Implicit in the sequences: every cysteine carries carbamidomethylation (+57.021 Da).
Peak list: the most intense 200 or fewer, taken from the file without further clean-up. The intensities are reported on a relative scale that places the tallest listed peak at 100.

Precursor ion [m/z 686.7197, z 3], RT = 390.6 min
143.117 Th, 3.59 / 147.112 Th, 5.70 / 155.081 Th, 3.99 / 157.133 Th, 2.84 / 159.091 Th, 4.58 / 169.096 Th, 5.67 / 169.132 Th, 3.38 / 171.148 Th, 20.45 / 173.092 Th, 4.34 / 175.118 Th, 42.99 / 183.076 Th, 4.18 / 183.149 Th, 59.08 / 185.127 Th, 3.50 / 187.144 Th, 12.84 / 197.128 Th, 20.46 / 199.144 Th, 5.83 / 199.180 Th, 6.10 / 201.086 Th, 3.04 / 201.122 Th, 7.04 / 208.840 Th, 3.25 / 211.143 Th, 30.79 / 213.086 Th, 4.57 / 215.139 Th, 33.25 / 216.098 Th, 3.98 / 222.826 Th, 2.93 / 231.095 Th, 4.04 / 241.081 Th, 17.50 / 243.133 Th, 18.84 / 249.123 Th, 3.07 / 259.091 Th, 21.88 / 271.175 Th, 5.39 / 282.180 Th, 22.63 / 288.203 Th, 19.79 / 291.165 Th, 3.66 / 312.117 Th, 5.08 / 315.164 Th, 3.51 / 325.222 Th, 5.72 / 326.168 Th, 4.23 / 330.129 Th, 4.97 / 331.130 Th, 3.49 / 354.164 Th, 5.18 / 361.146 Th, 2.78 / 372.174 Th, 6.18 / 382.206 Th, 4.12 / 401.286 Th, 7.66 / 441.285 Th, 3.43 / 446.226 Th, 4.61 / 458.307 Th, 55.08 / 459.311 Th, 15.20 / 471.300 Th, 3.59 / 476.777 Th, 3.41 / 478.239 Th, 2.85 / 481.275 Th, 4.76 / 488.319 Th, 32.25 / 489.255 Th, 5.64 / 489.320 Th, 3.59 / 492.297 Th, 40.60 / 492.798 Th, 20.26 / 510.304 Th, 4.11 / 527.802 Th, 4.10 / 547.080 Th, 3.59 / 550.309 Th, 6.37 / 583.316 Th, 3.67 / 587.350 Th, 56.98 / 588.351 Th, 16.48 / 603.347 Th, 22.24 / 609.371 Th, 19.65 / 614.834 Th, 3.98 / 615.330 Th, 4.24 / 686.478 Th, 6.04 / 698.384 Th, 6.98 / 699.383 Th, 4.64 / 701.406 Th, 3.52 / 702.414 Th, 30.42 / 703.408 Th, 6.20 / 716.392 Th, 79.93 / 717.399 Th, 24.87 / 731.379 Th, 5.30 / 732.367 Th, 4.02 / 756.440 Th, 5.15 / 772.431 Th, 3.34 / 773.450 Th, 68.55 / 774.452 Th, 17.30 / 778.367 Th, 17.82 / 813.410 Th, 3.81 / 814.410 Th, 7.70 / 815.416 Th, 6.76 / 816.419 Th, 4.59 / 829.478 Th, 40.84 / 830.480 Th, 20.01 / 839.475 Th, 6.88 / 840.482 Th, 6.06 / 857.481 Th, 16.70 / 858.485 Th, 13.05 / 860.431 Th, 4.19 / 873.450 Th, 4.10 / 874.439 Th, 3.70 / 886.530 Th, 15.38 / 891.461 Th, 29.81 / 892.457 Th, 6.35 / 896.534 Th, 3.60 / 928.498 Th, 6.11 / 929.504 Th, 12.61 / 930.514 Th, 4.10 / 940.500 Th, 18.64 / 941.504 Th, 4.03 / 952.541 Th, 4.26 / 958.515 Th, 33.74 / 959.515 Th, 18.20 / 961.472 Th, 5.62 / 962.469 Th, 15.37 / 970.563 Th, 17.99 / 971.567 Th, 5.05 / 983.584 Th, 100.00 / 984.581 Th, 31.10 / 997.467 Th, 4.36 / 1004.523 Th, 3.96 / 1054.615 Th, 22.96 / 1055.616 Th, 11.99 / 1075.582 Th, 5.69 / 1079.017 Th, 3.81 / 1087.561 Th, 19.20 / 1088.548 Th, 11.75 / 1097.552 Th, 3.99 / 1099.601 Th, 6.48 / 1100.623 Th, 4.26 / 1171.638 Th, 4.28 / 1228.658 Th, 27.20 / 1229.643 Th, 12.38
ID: VVSQYSNLLAPIAVDSILR
ID confidence: highly likely, 90%
PTMs: none | Chemical formula: C93H156N24O28 | Explained intensity: 36% | Cleavages seen: 13 of 18 | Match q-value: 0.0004 | Precursor neutral mass: 2057.137 Da | Order not fixed by the main ion series: S3-N7
Interpreted peaks:
- 175.118: y1
- 288.203: y2
- 401.286: y3
- 488.319: y4
- 603.347: y5
- 702.414: y6
- 773.450: y7
- 886.530: y8
- 983.584: y9
- 492.297: y9++
- 1054.615: y10
- 199.144: b2
- 778.367: b7
- 891.461: b8
- 1075.582: b10
- 271.175: y2-NH3
- 873.450: b8-H2O
- 874.439: b8-NH3
- 171.148: a2
- 282.180: int LAP
- 315.164: int VSQ
- 489.320: y4 isotope
- 492.798: y9++ isotope
- 774.452: y7 isotope
- 892.457: b8 isotope
- 984.581: y9 isotope
- 1055.616: y10 isotope
Another precursor seems to contribute: KPVGQVFTLEEIEEGLIR [z=3] - b3 325.222, y4 458.307, b5 510.304, y5 587.350, b6 609.371, y6 716.392, b7 756.440, y7 829.478, b8 857.481, y8 958.515, b9 970.563, y9 1087.561, b11 1228.658

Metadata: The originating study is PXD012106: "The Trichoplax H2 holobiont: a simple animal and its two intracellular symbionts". The analysed material came from Trichoplax sp. H2. Digest: trypsin. The mass spectrometer used was Q Exactive, with HCD as the fragmentation method.